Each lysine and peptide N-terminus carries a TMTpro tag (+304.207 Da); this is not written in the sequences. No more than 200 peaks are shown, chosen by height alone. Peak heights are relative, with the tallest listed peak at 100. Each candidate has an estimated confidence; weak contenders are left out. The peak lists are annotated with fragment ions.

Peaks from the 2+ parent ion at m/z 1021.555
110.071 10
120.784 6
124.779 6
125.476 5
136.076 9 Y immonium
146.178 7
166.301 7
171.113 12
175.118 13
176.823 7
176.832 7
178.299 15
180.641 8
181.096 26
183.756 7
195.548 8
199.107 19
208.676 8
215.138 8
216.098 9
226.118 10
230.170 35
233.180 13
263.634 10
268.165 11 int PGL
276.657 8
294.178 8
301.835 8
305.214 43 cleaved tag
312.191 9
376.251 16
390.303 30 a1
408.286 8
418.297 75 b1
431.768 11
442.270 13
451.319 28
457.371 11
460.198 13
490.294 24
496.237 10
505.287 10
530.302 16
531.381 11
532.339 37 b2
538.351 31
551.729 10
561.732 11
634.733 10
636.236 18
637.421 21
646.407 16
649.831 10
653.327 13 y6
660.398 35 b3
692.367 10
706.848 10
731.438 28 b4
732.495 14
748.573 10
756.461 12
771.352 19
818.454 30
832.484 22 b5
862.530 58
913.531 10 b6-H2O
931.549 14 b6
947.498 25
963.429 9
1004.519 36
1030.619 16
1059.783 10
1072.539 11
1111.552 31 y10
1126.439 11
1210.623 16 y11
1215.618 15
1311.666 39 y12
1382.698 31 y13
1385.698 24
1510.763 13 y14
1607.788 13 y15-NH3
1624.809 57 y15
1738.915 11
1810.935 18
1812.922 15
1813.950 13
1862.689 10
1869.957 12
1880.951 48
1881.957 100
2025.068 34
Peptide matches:
- LNQATVTSNRPGLFYG (confidence 85%)
Chemical formula: C85[13C]7H145N23[15N]2O27
Explained intensity: 31%
Backbone bonds with an ion: 7 of 15

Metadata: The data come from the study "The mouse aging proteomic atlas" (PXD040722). The sample was sourced from Mus musculus. Sample conditions: strain: C57BL/6J; genotype: wild type; mixed in run: ages 6, 15, 24 and 30 months. Proteolysis was carried out with trypsin. Recorded on Orbitrap Fusion Lumos.